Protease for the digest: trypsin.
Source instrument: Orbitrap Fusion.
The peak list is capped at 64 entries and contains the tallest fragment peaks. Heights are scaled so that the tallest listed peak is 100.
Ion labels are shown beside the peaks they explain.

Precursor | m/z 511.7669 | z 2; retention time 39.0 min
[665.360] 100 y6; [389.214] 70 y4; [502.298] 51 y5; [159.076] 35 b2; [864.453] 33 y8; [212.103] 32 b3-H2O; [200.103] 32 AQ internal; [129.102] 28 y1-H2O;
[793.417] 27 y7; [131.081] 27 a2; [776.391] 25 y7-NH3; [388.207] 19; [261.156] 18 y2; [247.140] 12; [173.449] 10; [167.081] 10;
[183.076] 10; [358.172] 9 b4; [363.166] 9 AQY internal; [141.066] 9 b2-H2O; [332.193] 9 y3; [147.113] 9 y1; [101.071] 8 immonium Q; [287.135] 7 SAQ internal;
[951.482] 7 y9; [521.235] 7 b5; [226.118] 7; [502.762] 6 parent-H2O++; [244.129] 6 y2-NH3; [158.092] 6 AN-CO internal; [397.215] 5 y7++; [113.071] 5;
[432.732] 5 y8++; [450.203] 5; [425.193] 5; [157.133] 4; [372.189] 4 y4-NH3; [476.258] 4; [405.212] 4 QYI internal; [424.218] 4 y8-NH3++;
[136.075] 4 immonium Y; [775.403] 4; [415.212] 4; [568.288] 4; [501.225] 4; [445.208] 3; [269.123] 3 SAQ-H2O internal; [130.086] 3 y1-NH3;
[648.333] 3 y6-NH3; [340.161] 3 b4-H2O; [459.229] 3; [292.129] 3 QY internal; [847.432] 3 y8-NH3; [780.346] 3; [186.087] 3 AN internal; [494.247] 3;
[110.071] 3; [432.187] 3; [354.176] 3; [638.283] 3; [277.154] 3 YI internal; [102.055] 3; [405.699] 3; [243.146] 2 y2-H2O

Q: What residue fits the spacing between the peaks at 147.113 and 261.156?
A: The separation is 114.043, consistent with asparagine (N) at residue mass 114.043.

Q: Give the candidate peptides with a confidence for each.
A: ASAQYIGANK (confidence 99%)

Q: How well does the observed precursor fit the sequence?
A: From the calculated m/z, 511.7669, an error of 0.0 ppm follows.